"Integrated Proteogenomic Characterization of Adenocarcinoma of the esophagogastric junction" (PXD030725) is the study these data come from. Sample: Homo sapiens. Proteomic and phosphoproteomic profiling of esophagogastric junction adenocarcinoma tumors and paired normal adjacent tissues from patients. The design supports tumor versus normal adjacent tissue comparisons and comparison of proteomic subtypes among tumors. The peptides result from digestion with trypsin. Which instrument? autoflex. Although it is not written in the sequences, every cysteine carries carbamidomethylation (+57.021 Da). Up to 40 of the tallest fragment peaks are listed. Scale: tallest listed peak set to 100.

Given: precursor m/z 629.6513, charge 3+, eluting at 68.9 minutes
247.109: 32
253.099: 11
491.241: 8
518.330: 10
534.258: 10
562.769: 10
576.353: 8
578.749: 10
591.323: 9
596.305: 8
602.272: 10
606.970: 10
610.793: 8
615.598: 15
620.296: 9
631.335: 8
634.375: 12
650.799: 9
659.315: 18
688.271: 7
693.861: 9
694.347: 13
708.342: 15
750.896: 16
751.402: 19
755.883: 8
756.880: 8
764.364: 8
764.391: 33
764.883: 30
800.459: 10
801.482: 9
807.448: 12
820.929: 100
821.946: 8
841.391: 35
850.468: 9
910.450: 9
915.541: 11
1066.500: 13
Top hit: DHSHGPPLPQGPPPLLPM - fairly high
PTMs: none | Elemental formula: C86H131N23O23S | Calculated mass: 1885.9509 Da | Precursor error: -10.0 ppm | Bonds covered: 6 of 17 | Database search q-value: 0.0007 | Source protein: Histidine-rich glycoprotein (HRG, P04196) | Order taken from the database: D1-L8, P9-Q10, G11-P12, P14-L15, P17-M18
Annotation: [(247.109, "y2"), (518.330, "internal PPPLL"), (602.272, "b12-NH3++"), (610.793, "b12++"), (650.799, "b13-NH3++"), (659.315, "b13++"), (755.883, "b15-NH3++"), (764.391, "b15++"), (820.929, "b16++"), (841.391, "b8"), (1066.500, "b10")]